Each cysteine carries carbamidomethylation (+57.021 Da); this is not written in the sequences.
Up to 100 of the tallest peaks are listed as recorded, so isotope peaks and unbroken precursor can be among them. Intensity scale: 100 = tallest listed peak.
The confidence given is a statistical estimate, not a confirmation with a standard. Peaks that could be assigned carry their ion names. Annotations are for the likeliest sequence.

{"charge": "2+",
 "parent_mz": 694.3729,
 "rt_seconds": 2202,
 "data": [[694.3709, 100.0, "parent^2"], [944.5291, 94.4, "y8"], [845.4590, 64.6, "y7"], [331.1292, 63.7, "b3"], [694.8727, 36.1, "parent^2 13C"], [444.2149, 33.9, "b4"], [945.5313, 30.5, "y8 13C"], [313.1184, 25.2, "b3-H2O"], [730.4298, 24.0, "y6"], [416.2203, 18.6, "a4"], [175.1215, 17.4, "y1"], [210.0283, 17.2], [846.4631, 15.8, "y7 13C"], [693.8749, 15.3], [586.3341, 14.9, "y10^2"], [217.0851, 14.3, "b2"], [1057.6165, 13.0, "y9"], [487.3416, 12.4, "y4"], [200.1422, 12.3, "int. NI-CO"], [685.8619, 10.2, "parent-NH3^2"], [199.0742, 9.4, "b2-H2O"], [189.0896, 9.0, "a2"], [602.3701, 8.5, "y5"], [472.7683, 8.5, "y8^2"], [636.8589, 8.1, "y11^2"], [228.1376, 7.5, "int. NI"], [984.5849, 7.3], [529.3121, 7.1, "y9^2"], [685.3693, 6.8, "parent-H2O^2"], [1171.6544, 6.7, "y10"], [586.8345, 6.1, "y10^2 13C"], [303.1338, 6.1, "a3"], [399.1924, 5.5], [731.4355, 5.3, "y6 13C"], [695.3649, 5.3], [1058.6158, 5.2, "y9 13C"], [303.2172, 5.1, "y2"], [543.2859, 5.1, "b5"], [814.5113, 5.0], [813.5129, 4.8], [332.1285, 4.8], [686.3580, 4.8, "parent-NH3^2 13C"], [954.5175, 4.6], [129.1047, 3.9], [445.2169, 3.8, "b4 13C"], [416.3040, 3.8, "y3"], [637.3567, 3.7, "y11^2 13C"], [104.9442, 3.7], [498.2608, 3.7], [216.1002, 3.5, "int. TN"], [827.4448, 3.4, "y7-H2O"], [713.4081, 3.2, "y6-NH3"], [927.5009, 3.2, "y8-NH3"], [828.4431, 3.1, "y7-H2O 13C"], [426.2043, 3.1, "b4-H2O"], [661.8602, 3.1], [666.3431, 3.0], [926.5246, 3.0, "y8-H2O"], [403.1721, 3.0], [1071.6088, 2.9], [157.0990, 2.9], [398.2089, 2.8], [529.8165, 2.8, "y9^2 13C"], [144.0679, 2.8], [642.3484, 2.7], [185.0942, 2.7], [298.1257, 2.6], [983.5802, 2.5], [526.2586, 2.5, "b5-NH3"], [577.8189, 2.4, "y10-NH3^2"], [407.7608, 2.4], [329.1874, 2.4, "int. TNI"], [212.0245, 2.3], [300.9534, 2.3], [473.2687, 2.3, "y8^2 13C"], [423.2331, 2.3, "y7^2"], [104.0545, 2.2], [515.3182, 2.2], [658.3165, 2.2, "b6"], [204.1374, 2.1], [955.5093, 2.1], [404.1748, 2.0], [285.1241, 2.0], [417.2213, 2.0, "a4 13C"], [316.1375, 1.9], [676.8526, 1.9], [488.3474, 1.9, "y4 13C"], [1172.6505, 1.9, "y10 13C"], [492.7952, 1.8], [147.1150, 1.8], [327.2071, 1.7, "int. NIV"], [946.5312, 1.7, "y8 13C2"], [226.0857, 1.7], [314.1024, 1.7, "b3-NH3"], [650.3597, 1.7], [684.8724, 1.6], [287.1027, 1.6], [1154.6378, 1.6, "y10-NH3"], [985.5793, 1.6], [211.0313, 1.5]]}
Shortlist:
#1 DTNIVDQDALKR [0.99]
PTMs: none
Calculated mass: 1386.7103 Da
Error: +15.1 ppm
Share of listed intensity explained: 84%
Cleavages seen: 11 of 11
Neutral mass: 1386.731 Da

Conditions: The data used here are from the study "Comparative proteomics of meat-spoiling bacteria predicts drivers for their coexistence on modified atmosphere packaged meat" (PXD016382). The sample: material: bacterial cells; medium: meat simulation medium; time: exponential growth phase. Proteins were subjected to digestion with trypsin. MS2 spectra: HCD, acquired on Q Exactive HF-X.